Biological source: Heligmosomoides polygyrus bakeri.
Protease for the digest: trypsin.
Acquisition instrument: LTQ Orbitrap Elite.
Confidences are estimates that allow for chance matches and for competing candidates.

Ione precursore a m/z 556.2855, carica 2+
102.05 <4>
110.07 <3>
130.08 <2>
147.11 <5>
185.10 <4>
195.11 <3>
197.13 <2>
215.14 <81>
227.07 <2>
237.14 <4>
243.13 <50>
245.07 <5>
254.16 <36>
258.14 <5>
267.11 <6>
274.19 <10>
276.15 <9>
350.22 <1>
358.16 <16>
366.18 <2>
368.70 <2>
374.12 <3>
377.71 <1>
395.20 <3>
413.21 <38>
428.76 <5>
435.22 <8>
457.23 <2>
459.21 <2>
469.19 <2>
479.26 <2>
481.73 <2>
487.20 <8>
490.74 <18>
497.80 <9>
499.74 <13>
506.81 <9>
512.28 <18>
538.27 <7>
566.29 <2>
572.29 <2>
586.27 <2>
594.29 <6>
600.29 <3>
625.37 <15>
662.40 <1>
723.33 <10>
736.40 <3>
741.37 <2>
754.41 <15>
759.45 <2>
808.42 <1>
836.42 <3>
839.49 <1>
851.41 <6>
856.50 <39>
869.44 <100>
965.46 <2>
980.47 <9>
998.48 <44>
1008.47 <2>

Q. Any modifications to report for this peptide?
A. No.

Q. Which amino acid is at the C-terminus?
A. Lysine, written K.

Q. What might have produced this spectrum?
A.
* LEDELVHEK | 99%

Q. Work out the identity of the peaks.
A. 147.11 y1+, 276.15 y2+, 413.21 y3+, 512.28 y4+, 625.37 y5+, 754.41 y6+, 377.71 y6++, 869.44 y7+, 435.22 y7++, 998.48 y8+, 499.74 y8++, 243.13 b2+, 358.16 b3+, 487.20 b4+, 600.29 b5+, 836.42 b7+, 965.46 b8+, 258.14 y2-H2O+, 395.20 y3-H2O+, 736.40 y6-H2O+, 368.70 y6-H2O++, 980.47 y8-H2O+, 490.74 y8-H2O++, 469.19 b4-H2O+, 215.14 a2+, 459.21 a4+, 572.29 a5+, 808.42 a7+, 267.11 internal HE, 350.22 internal LVH, 366.18 internal VHE, 374.12 internal EDE, 457.23 internal DELV, 479.26 internal ELVH, 102.05 imm. E, 110.07 imm. H